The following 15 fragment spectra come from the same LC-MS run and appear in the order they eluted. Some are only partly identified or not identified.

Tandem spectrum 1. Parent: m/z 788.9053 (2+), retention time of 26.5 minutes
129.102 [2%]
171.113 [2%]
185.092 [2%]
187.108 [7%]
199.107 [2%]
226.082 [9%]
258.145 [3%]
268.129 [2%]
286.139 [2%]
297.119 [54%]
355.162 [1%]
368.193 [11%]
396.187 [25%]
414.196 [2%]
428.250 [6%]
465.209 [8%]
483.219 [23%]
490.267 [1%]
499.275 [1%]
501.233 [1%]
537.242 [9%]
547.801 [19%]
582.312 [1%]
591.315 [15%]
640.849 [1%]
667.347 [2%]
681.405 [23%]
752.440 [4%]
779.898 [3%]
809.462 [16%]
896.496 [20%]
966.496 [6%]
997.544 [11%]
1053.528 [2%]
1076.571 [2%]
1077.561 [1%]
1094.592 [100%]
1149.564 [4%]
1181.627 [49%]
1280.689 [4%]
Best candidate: AN(-17.03)GAVSPTSGAPRPPSK
How sure: moderate
Interpreted peaks:
m/z 428.250: y4
m/z 681.405: y6
m/z 752.440: y7
m/z 809.462: y8
m/z 896.496: y9
m/z 997.544: y10
m/z 499.275: y10++
m/z 1094.592: y11
m/z 547.801: y11++
m/z 1181.627: y12
m/z 591.315: y12++
m/z 1280.689: y13
m/z 640.849: y13++
m/z 226.082: b3
m/z 297.119: b4
m/z 396.187: b5
m/z 483.219: b6
m/z 1149.564: b13
m/z 129.102: y1-H2O
m/z 490.267: y10-H2O++
m/z 1077.561: y11-NH3
m/z 582.312: y12-H2O++
m/z 465.209: b6-H2O
m/z 368.193: a5
m/z 779.898: p-H2O++
m/z 171.113: int. AV
m/z 185.092: int. SP
m/z 187.108: int. VS
m/z 199.107: int. PT
m/z 258.145: int. AVS
m/z 268.129: int. SPT-H2O
m/z 286.139: int. SPT
m/z 414.196: int. PTSGA

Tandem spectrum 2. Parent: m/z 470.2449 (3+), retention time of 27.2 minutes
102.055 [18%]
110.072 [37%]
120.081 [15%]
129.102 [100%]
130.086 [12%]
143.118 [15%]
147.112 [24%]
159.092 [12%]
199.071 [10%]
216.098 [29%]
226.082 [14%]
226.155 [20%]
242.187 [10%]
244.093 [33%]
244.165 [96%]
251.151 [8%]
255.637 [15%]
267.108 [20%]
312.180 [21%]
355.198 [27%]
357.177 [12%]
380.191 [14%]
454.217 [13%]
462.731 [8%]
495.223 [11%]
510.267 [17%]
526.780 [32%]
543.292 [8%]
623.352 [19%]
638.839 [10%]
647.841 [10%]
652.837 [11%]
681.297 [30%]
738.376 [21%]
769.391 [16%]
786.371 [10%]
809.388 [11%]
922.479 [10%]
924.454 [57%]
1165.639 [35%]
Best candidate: NEIKWDLHEPK
How sure: very strong
Monoisotopic mass: 1407.7147 Da; Precursor error: -1.3 ppm; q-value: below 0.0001; Termini: one end was not made by the enzyme
Interpreted peaks:
m/z 147.112: y1
m/z 244.165: y2
m/z 510.267: y4
m/z 255.637: y4++
m/z 623.352: y5
m/z 312.180: y5++
m/z 738.376: y6
m/z 924.454: y7
m/z 462.731: y7++
m/z 526.780: y8++
m/z 1165.639: y9
m/z 647.841: y10++
m/z 244.093: b2
m/z 357.177: b3
m/z 786.371: b6
m/z 129.102: y1-H2O
m/z 130.086: y1-NH3
m/z 226.155: y2-H2O
m/z 355.198: y3-H2O
m/z 454.217: y7-NH3++
m/z 638.839: y10-H2O++
m/z 226.082: b2-H2O
m/z 216.098: a2
m/z 242.187: int. IK
m/z 251.151: int. LH
m/z 267.108: int. HE
m/z 380.191: int. LHE
m/z 495.223: int. DLHE
m/z 543.292: int. IKWD
m/z 102.055: Imm-E
m/z 110.072: Imm-H
m/z 159.092: Imm-W

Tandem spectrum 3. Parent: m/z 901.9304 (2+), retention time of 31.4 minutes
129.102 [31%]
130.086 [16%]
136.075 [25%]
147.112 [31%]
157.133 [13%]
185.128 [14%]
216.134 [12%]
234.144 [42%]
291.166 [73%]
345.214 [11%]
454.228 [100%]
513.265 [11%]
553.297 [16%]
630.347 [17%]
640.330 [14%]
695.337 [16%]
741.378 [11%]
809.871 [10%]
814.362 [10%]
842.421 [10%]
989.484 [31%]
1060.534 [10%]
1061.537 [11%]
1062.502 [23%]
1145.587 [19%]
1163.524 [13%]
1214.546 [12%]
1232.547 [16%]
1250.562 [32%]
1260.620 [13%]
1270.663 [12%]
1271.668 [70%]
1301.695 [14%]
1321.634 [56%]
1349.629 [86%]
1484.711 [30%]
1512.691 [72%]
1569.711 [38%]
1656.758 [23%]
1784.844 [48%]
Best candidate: LANDEDRFTTSVYGSK
How sure: very strong
Monoisotopic mass: 1801.8483 Da; Precursor error: -1.1 ppm; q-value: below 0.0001; Termini: one end was not made by the enzyme
Interpreted peaks:
m/z 147.112: y1
m/z 234.144: y2
m/z 291.166: y3
m/z 454.228: y4
m/z 553.297: y5
m/z 640.330: y6
m/z 741.378: y7
m/z 842.421: y8
m/z 989.484: y9
m/z 1145.587: y10
m/z 1260.620: y11
m/z 695.337: y12++
m/z 809.871: y14++
m/z 185.128: b2
m/z 814.362: b7
m/z 1163.524: b10
m/z 1250.562: b11
m/z 1349.629: b12
m/z 1512.691: b13
m/z 1569.711: b14
m/z 1656.758: b15
m/z 129.102: y1-H2O
m/z 130.086: y1-NH3
m/z 216.134: y2-H2O
m/z 1232.547: b11-H2O
m/z 157.133: a2
m/z 1321.634: a12
m/z 136.075: Imm-Y

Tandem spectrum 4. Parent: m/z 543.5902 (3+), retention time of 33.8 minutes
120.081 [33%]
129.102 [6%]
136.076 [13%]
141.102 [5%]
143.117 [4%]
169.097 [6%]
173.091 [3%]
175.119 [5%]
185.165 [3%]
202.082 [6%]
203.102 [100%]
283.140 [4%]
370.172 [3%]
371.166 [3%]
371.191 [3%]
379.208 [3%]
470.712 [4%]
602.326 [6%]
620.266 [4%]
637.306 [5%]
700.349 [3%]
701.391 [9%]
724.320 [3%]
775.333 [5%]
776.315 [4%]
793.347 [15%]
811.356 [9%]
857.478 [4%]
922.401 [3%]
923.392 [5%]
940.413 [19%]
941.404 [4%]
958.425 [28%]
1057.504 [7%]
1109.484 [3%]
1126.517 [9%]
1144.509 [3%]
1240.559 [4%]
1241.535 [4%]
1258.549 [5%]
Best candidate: QLHEESSFVSNPAPS
How sure: very strong
Monoisotopic mass: 1627.7478 Da; Precursor error: +0.6 ppm; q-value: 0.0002; Termini: one end was not made by the enzyme
Interpreted peaks:
m/z 203.102: y2
m/z 371.191: y4
m/z 379.208: b3
m/z 724.320: b6
m/z 811.356: b7
m/z 958.425: b8
m/z 1057.504: b9
m/z 1144.509: b10
m/z 1258.549: b11
m/z 620.266: b5-NH3
m/z 793.347: b7-H2O
m/z 940.413: b8-H2O
m/z 941.404: b8-NH3
m/z 470.712: b8-H2O++
m/z 1126.517: b10-H2O
m/z 1240.559: b11-H2O
m/z 1241.535: b11-NH3
m/z 141.102: int. PA-CO
m/z 169.097: int. PA
m/z 202.082: int. SN
m/z 283.140: int. NPA
m/z 370.172: int. SNPA
m/z 120.081: Imm-F

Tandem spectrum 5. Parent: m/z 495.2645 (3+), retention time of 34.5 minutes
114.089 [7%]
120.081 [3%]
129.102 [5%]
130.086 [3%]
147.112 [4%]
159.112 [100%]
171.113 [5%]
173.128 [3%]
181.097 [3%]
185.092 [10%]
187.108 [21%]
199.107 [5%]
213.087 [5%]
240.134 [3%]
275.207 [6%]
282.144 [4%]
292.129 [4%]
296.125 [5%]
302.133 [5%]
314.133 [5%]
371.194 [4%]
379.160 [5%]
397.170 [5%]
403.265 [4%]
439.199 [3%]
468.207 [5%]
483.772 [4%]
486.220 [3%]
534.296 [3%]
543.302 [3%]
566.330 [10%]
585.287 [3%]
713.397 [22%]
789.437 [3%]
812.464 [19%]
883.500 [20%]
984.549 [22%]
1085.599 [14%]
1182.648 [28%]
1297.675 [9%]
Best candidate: SVDPTTAVFYQKK
How sure: very strong
Monoisotopic mass: 1482.7718 Da; Precursor error: -0.1 ppm; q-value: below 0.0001; Termini: one end was not made by the enzyme
Interpreted peaks:
m/z 147.112: y1
m/z 275.207: y2
m/z 403.265: y3
m/z 566.330: y4
m/z 713.397: y5
m/z 812.464: y6
m/z 883.500: y7
m/z 984.549: y8
m/z 1085.599: y9
m/z 543.302: y9++
m/z 1182.648: y10
m/z 1297.675: y11
m/z 187.108: b2
m/z 302.133: b3
m/z 129.102: y1-H2O
m/z 130.086: y1-NH3
m/z 483.772: y8-H2O++
m/z 534.296: y9-H2O++
m/z 159.112: a2
m/z 171.113: int. AV
m/z 181.097: int. PT-H2O
m/z 185.092: int. DP-CO
m/z 199.107: int. PT
m/z 213.087: int. DP
m/z 292.129: int. YQ
m/z 296.125: int. DPT-H2O
m/z 314.133: int. DPT
m/z 371.194: int. PTTA
m/z 439.199: int. FYQ
m/z 120.081: Imm-F

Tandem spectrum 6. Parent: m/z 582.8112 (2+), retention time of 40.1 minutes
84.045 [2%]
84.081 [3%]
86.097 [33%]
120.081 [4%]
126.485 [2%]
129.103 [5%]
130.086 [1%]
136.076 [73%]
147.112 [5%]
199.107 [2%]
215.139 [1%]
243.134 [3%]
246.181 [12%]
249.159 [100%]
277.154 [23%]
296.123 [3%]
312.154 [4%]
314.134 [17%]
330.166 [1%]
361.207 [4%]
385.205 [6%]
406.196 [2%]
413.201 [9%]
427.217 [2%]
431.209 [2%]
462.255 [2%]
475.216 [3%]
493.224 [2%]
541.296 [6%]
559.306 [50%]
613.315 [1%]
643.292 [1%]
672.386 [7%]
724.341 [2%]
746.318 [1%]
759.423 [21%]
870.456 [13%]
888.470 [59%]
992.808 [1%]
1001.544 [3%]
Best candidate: YIESLPTDVK
How sure: very strong
Monoisotopic mass: 1163.6074 Da; Precursor error: +0.4 ppm; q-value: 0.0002; Termini: one end was not made by the enzyme
Interpreted peaks:
m/z 147.112: y1
m/z 246.181: y2
m/z 361.207: y3
m/z 462.255: y4
m/z 559.306: y5
m/z 672.386: y6
m/z 759.423: y7
m/z 888.470: y8
m/z 1001.544: y9
m/z 277.154: b2
m/z 406.196: b3
m/z 493.224: b4
m/z 129.103: y1-H2O
m/z 130.086: y1-NH3
m/z 541.296: y5-H2O
m/z 870.456: y8-H2O
m/z 475.216: b4-H2O
m/z 249.159: a2
m/z 199.107: int. PT
m/z 215.139: int. IE-CO
m/z 243.134: int. IE
m/z 296.123: int. PTD-H2O
m/z 312.154: int. IES-H2O
m/z 314.134: int. PTD
m/z 330.166: int. IES
m/z 413.201: int. PTDV
m/z 427.217: int. ESLP
m/z 84.045: Imm-E-H2O
m/z 84.081: Imm-K-NH3
m/z 86.097: Imm-L/I
m/z 136.076: Imm-Y

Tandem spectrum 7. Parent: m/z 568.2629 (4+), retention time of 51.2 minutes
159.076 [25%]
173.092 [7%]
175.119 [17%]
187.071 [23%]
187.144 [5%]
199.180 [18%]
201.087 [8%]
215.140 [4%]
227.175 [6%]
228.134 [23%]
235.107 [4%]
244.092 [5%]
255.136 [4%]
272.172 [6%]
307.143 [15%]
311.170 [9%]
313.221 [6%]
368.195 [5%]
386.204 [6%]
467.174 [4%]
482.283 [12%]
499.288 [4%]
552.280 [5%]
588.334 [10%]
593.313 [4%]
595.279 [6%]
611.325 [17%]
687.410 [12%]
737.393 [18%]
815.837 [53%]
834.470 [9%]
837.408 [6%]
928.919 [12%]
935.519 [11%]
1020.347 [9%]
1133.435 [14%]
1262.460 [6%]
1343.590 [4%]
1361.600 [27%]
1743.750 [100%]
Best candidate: GEGGLLLN(-17.03)GDGDRFC(+57.02)DELGHR
How sure: moderate
Interpreted peaks:
m/z 175.119: y1
m/z 482.283: y4
m/z 611.325: y5
m/z 595.279: y9++
m/z 1361.600: y11
m/z 815.837: y14++
m/z 1743.750: y15
m/z 928.919: y16++
m/z 187.071: b2
m/z 244.092: b3
m/z 593.313: y5-H2O
m/z 1343.590: y11-H2O
m/z 159.076: a2
m/z 199.180: int. LL-CO
m/z 227.175: int. LL
m/z 228.134: int. GGL

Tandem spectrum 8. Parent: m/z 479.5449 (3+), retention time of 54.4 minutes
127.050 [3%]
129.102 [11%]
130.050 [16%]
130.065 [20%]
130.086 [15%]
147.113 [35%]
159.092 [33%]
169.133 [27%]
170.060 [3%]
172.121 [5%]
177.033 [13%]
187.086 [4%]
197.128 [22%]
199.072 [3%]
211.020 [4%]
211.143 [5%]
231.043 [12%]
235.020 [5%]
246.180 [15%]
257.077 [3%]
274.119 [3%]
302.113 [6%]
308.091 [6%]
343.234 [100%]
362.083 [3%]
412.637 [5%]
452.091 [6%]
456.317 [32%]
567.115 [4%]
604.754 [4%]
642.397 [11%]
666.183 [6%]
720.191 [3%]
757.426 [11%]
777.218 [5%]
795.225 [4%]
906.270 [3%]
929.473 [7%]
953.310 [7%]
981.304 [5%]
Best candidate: VC(+305.07)GDDWLPVK
How sure: strong
Monoisotopic mass: 1435.6112 Da; Precursor error: +1.2 ppm; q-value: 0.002
Interpreted peaks:
m/z 147.113: y1
m/z 246.180: y2
m/z 343.234: y3
m/z 172.121: y3++
m/z 456.317: y4
m/z 642.397: y5
m/z 757.426: y6
m/z 929.473: y8
m/z 795.225: b5
m/z 981.304: b6
m/z 129.102: y1-H2O
m/z 130.086: y1-NH3
m/z 777.218: b5-H2O
m/z 953.310: a6
m/z 169.133: int. PV-CO
m/z 197.128: int. PV
m/z 211.143: int. LP
m/z 274.119: int. DW-CO
m/z 302.113: int. DW
m/z 159.092: Imm-W

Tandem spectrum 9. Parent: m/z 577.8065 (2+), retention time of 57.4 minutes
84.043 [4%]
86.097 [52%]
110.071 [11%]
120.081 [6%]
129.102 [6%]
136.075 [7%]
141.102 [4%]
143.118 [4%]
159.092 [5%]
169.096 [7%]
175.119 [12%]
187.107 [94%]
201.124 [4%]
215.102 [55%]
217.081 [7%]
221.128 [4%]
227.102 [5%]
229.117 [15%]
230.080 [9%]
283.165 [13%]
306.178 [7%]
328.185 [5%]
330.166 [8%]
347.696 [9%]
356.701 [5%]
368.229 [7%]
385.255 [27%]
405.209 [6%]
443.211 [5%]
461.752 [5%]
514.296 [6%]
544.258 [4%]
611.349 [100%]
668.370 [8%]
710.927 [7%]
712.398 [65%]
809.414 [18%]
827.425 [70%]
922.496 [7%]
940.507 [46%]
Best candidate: N(+0.98)VLDTPEPLR
How sure: very strong
Monoisotopic mass: 1153.5979 Da; Precursor error: +0.5 ppm; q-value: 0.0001
Interpreted peaks:
m/z 175.119: y1
m/z 385.255: y3
m/z 514.296: y4
m/z 611.349: y5
m/z 306.178: y5++
m/z 712.398: y6
m/z 356.701: y6++
m/z 827.425: y7
m/z 940.507: y8
m/z 215.102: b2
m/z 328.185: b3
m/z 443.211: b4
m/z 544.258: b5
m/z 368.229: y3-NH3
m/z 347.696: y6-H2O++
m/z 809.414: y7-H2O
m/z 405.209: y7-H2O++
m/z 922.496: y8-H2O
m/z 461.752: y8-H2O++
m/z 187.107: a2
m/z 201.124: int. LD-CO
m/z 217.081: int. DT
m/z 227.102: int. PE
m/z 229.117: int. LD
m/z 330.166: int. LDT
m/z 84.043: Imm-E-H2O
m/z 86.097: Imm-L/I

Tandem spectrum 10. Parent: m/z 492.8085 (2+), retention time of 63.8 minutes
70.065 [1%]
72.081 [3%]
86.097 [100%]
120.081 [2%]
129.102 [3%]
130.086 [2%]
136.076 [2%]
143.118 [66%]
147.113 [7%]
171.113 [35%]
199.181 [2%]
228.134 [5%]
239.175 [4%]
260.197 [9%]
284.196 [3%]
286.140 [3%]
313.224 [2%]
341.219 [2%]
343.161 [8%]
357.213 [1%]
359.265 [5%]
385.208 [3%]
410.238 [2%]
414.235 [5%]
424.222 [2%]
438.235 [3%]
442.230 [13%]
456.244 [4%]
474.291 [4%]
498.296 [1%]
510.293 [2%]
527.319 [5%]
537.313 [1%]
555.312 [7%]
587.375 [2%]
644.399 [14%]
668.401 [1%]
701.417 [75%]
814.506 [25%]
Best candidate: GLLGGLDVIK
How sure: very strong
Monoisotopic mass: 983.6015 Da; Precursor error: +0.9 ppm; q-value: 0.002; Termini: one end was not made by the enzyme
Interpreted peaks:
m/z 147.113: y1
m/z 260.197: y2
m/z 359.265: y3
m/z 474.291: y4
m/z 587.375: y5
m/z 644.399: y6
m/z 701.417: y7
m/z 814.506: y8
m/z 171.113: b2
m/z 284.196: b3
m/z 341.219: b4
m/z 129.102: y1-H2O
m/z 130.086: y1-NH3
m/z 143.118: a2
m/z 313.224: a4
m/z 228.134: int. LGG
m/z 286.140: int. GLD
m/z 343.161: int. GGLD
m/z 385.208: int. GLDV
m/z 72.081: Imm-V
m/z 86.097: Imm-L/I

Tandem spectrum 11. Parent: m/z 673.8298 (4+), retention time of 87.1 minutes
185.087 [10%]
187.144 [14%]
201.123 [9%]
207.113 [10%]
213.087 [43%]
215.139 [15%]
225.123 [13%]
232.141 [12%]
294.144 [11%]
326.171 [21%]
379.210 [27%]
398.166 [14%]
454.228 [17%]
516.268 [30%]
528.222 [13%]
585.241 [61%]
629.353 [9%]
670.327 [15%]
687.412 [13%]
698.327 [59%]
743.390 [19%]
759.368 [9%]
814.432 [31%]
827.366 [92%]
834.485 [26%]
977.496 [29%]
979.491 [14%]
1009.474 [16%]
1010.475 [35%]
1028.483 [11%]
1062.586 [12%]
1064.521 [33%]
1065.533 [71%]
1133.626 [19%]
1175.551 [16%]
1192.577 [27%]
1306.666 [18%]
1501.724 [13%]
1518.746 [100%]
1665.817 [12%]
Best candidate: HAGFDGIELSFPDLQSYANLHFGR at M+1
How sure: very strong
Monoisotopic mass: 2690.2877 Da; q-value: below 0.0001
Interpreted peaks:
m/z 232.141: y2
m/z 379.210: y3
m/z 516.268: y4
m/z 629.353: y5
m/z 743.390: y6
m/z 814.432: y7
m/z 977.496: y8
m/z 1064.521: y9
m/z 1192.577: y10
m/z 759.368: y13++
m/z 528.222: b5
m/z 585.241: b6
m/z 698.327: b7
m/z 827.366: b8
m/z 1175.551: y10-NH3
m/z 1009.474: b10-H2O
m/z 670.327: a7
m/z 201.123: int. LS
m/z 213.087: int. PD
m/z 326.171: int. PDL
m/z 454.228: int. PDLQ
m/z 1010.475: b10-H2O 13C
m/z 1065.533: y9 13C

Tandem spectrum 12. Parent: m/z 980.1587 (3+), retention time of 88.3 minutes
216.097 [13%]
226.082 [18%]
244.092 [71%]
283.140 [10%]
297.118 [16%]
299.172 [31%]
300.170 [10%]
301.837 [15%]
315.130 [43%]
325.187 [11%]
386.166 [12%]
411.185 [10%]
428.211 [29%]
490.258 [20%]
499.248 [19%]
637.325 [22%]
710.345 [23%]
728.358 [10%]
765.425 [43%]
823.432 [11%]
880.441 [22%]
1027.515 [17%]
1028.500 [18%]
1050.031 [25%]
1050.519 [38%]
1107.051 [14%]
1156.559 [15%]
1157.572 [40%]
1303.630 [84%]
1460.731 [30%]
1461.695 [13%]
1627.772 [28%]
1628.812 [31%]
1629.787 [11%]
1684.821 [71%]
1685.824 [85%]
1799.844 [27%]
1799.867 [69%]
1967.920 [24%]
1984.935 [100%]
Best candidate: AINEAQTILWNGPAGVFEFDKFANGTK
How sure: very strong
Monoisotopic mass: 2937.4661 Da; Precursor error: -4.0 ppm; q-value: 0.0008; Termini: one end was not made by the enzyme
Interpreted peaks:
m/z 490.258: y5
m/z 637.325: y6
m/z 765.425: y7
m/z 880.441: y8
m/z 1027.515: y9
m/z 1156.559: y10
m/z 1303.630: y11
m/z 1684.821: y16
m/z 1984.935: y18
m/z 299.172: b3
m/z 428.211: b4
m/z 499.248: b5
m/z 728.358: b7
m/z 1967.920: y18-NH3
m/z 411.185: b4-NH3
m/z 710.345: b7-H2O
m/z 823.432: b8-H2O
m/z 216.097: int. NE-CO
m/z 226.082: int. NE-H2O
m/z 244.092: int. NE
m/z 283.140: int. GPAG
m/z 297.118: int. NEA-H2O
m/z 300.170: int. LW
m/z 315.130: int. NEA
m/z 325.187: int. PAGV
m/z 1685.824: y16 13C

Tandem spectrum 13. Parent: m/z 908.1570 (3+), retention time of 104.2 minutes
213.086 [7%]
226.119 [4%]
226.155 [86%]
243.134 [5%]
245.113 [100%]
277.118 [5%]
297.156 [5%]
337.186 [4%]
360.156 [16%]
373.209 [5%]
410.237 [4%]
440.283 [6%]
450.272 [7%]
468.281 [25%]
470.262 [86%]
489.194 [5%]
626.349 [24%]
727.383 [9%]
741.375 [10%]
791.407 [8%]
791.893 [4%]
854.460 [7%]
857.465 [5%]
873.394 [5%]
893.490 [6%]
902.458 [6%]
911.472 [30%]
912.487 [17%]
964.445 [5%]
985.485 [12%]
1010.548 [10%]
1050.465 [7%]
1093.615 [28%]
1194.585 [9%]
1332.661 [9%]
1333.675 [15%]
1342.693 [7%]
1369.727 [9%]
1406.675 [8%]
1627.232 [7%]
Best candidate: SIGPIPAGSTLVFETELVGIDGVPKPE
How sure: strong
Monoisotopic mass: 2721.4477 Da; Precursor error: +0.6 ppm; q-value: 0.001; Termini: one end was not made by the enzyme
Interpreted peaks:
m/z 245.113: y2
m/z 373.209: y3
m/z 470.262: y4
m/z 626.349: y6
m/z 741.375: y7
m/z 854.460: y8
m/z 1010.548: y10
m/z 468.281: b5
m/z 1093.615: b12
m/z 1369.727: b14
m/z 912.487: y17-H2O++
m/z 337.186: b4-H2O
m/z 450.272: b5-H2O
m/z 440.283: a5
m/z 226.119: int. PAG
m/z 226.155: int. PK
m/z 243.134: int. EL
m/z 277.118: int. FE

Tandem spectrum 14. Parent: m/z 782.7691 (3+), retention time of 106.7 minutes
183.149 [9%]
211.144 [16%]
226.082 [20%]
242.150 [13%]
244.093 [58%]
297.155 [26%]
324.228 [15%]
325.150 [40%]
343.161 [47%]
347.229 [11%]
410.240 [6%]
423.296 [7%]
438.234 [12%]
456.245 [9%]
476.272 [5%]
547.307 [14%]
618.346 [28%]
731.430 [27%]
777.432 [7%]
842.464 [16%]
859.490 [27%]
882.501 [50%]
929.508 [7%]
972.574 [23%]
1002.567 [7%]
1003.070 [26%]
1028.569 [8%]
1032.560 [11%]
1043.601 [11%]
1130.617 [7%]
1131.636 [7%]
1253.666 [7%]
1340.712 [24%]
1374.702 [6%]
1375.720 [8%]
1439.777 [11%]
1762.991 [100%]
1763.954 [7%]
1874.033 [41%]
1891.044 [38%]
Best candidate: unassigned

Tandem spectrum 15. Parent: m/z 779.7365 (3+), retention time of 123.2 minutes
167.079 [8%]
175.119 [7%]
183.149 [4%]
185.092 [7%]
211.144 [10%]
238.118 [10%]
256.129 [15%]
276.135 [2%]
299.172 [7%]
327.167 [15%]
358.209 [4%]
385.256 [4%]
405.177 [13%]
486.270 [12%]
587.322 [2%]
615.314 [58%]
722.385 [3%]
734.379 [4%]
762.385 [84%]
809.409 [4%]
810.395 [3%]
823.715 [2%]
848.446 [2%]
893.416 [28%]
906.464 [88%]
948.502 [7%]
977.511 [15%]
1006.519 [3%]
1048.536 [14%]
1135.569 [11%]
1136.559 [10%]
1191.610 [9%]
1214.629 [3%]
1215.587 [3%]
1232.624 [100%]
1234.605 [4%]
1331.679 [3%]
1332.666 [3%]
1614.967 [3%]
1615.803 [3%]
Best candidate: (+26.02)-LAFQEFMIVPSAAPSFSEALR
How sure: strong
Monoisotopic mass: 2336.1875 Da; Precursor error: +0.1 ppm; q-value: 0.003
Interpreted peaks:
m/z 175.119: y1
m/z 722.385: y6
m/z 809.409: y7
m/z 906.464: y8
m/z 977.511: y9
m/z 1048.536: y10
m/z 1135.569: y11
m/z 1232.624: y12
m/z 1331.679: y13
m/z 211.144: b2
m/z 358.209: b3
m/z 486.270: b4
m/z 615.314: b5
m/z 762.385: b6
m/z 893.416: b7
m/z 1006.519: b8
m/z 1615.803: b15
m/z 1214.629: y12-H2O
m/z 1215.587: y12-NH3
m/z 183.149: a2
m/z 167.079: int. PS-H2O
m/z 185.092: int. PS
m/z 238.118: int. PSA-H2O
m/z 256.129: int. PSA
m/z 276.135: int. FQ
m/z 327.167: int. PSAA
m/z 405.177: int. FQE

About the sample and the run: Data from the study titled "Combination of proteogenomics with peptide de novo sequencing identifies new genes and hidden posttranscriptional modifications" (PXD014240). This sample is of Sordaria macrospora origin. Conditions of this sample: strain: R19027 (wild type); genotype: wild type; genome: PRJNA391581; material: mycelium; time: 7 days; medium: BMM liquid medium; method: trypsin digestion, pH 8. Proteins were digested with trypsin.